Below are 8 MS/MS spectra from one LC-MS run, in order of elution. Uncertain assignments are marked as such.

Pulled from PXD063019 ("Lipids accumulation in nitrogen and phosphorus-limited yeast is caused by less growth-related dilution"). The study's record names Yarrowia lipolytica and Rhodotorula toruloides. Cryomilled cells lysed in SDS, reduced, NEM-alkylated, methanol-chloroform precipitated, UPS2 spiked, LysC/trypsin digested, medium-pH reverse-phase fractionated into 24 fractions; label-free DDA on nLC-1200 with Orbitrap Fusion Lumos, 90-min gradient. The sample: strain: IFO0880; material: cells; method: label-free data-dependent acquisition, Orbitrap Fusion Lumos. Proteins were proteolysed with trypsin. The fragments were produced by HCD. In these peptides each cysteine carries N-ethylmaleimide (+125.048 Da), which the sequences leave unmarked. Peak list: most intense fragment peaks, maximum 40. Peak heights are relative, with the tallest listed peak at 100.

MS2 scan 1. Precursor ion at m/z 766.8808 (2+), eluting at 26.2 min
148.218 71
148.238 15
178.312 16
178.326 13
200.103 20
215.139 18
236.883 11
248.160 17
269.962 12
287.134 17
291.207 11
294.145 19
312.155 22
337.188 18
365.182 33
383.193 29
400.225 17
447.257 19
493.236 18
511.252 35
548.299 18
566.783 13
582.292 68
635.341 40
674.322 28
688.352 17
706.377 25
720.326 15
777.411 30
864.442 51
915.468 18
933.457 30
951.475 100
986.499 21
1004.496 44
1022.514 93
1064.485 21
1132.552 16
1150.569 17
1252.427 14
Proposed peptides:
* (-18.01)-ELSAQASSAASTAQTK, 0.75
* anything else, 0.25
Assigned peaks:
ion	m/z
internal-AQ	200.103
y2	248.160
internal-SAQ	287.134
b3-H2O	294.145
b3	312.155
b4-H2O	365.182
b4	383.193
y4	447.257
b5-H2O	493.236
b5	511.252
y5	548.299
y12-H2O^2+	566.783
b6	582.292
y6	635.341
y7	706.377
y8	777.411
y9	864.442
y10-H2O	933.457
y10	951.475
y11-H2O	1004.496
y11	1022.514
y12-H2O	1132.552
y12	1150.569

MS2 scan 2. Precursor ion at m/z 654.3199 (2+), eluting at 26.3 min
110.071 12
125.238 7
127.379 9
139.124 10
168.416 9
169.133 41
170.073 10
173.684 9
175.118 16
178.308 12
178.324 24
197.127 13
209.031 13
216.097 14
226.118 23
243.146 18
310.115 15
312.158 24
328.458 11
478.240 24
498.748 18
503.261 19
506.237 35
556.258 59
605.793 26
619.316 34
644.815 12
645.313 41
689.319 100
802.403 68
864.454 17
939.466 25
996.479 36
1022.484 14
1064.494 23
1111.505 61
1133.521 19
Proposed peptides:
* PVDGHLGEAQER, 0.99
Theoretical neutral mass: 1306.6266 Da | Error: -1.0 ppm
Assigned peaks:
ion	m/z
imm. H	110.071
a2	169.133
y1	175.118
b2	197.127
internal-DGH	310.115
b3	312.158
a5	478.240
y9^2+	498.748
y4	503.261
b5	506.237
y10^2+	556.258
y11^2+	605.793
b6	619.316
p-H2O^2+	645.313
y6	689.319
y7	802.403
y8	939.466
y9	996.479
y10	1111.505
b11	1133.521

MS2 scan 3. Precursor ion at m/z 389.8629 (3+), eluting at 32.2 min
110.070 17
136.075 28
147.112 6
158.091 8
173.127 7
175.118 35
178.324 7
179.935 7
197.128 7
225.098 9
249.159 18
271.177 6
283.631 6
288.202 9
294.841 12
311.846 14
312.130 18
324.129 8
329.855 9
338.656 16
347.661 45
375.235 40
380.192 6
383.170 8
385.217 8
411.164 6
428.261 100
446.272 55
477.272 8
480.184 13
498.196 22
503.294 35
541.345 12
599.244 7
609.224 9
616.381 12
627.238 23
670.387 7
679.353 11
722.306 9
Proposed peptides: no confident match

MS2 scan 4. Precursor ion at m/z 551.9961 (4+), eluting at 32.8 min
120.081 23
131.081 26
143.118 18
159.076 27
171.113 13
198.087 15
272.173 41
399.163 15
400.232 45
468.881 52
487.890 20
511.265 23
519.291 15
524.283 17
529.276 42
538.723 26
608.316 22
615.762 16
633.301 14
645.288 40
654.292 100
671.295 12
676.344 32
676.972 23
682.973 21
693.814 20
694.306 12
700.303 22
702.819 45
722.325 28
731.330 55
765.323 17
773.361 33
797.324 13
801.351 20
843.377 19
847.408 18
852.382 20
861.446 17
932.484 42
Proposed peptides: unassigned

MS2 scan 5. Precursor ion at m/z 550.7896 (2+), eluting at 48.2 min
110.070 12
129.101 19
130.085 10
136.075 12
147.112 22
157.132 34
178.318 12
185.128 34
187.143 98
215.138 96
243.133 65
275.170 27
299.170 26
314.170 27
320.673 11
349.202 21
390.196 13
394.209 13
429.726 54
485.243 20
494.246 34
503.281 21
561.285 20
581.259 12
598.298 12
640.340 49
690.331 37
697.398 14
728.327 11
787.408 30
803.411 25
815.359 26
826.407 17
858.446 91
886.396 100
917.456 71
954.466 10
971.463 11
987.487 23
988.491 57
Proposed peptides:
* LEAFHLDGAK, 0.99
Theoretical neutral mass: 1099.5662 Da | Error: -1.4 ppm
Assigned peaks:
ion	m/z
imm. H	110.070
y1-H2O	129.101
y1-NH3	130.085
y1	147.112
a2	215.138
b2	243.133
y3	275.170
b3	314.170
y6^2+	320.673
y4	390.196
y7^2+	394.209
y8^2+	429.726
y9-H2O^2+	485.243
y9^2+	494.246
y5	503.281
b5	598.298
y6	640.340
y7	787.408
b7	826.407
y8	858.446
b9	954.466
y9	987.487

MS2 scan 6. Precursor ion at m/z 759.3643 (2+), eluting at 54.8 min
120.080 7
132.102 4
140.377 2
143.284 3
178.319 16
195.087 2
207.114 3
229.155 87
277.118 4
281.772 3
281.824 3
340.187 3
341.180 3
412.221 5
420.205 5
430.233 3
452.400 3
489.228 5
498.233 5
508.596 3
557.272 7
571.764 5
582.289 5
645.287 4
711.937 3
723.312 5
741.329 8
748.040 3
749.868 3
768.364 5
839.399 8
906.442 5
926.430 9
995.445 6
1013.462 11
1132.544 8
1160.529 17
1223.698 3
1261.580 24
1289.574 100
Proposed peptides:
* VGRDEPNASSFEPL, 0.99
Theoretical neutral mass: 1516.7158 Da | Error: -1.1 ppm
Assigned peaks:
ion	m/z
imm. F	120.080
y1	132.102
y2	229.155
internal-FE	277.118
y3-H2O	340.187
b8^2+	420.205
b10-H2O^2+	498.233
b5	557.272
b11-H2O^2+	571.764
b12^2+	645.287
b7	768.364
b8	839.399
b9	926.430
b10-H2O	995.445
b10	1013.462
a11	1132.544
b11	1160.529
a12	1261.580
b12	1289.574

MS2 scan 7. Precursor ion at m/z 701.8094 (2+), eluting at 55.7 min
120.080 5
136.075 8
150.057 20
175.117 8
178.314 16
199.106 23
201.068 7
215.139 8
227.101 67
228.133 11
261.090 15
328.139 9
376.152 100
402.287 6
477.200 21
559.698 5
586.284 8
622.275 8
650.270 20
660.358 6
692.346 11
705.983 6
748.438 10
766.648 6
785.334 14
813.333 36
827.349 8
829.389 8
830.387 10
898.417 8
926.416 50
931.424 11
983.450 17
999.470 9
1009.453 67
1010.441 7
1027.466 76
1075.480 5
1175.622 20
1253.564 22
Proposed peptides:
* VCANHYITPEM, 0.99
Theoretical neutral mass: 1401.6057 Da | Error: -1.0 ppm
Assigned peaks:
ion	m/z
imm. Y	136.075
y1	150.057
internal-TP	199.106
internal-IT	215.139
internal-PE	227.101
y2-H2O	261.090
y3	376.152
y4	477.200
a5	622.275
b5	650.270
a6	785.334
b6	813.333
a7	898.417
b7	926.416
a8	999.470
b8-H2O	1009.453
b8-NH3	1010.441
b8	1027.466
y9	1075.480
b10	1253.564

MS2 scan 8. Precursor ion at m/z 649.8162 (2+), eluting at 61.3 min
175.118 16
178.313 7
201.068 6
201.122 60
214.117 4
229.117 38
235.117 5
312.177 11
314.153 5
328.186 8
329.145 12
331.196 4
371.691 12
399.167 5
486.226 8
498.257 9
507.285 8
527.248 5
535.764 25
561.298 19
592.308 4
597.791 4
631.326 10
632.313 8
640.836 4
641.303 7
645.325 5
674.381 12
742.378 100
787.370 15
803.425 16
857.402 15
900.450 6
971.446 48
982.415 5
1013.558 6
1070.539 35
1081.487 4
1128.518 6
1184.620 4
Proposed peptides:
* DIVNDPFWHR, 0.99
Theoretical neutral mass: 1297.6204 Da | Error: -1.9 ppm
Assigned peaks:
ion	m/z
y1	175.118
a2	201.122
internal-VN	214.117
b2	229.117
y2	312.177
b3	328.186
internal-VND	329.145
y5^2+	371.691
y7^2+	486.226
y3	498.257
y8-NH3^2+	527.248
y8^2+	535.764
y9^2+	592.308
p-NH3^2+	641.303
y4	645.325
y5	742.378
y6	857.402
y7	971.446